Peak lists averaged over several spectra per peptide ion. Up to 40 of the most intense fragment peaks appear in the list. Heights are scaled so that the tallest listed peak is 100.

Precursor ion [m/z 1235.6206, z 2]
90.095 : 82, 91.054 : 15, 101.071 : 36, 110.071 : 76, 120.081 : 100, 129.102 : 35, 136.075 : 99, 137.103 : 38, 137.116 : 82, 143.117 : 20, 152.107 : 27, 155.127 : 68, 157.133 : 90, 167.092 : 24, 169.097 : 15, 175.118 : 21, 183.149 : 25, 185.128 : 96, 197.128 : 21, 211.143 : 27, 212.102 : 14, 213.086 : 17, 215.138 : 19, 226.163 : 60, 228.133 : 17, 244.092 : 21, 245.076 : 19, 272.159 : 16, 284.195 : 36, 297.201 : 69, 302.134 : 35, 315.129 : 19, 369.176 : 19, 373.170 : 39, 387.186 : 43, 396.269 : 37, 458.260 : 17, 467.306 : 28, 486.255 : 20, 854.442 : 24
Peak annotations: 155.127 = y1 +K(+8.01), 226.163 = y2 +A, 297.201 = y3 +A, 396.269 = y4 +V, 467.306 = y5 +A, 185.128 = b2 +AI, 272.159 = b3 +S, 387.186 = b4 +D, 486.255 = b5 +V, 137.116 = y1-H2O, 369.176 = b4-H2O, 157.133 = a2, 458.260 = a5, 244.092 = DQ internal, 245.076 = DE internal, 284.195 = LAV internal, 302.134 = SDV internal, 315.129 = ADQ internal, 373.170 = SDVA internal, 101.071 = immonium Q, 110.071 = immonium H, 120.081 = immonium F
Shortlist:
#1 AISDVADQQSHLSFDEFLAVAAK(+8.01) (90%)
Modified residues: a heavy SILAC label on K23; Calculated monoisotopic mass: 2469.2267 Da; Intensity explained: 65%; Bonds covered: 9 of 22; From protein: 5'-methylthioadenosine/S-adenosylhomocysteine nucleosidase (mtnN, P0AF12); Order not shown by the fragments: A1-I2, A6-L18

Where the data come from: This sample is of Escherichia coli origin. Fragmentation was done with HCD.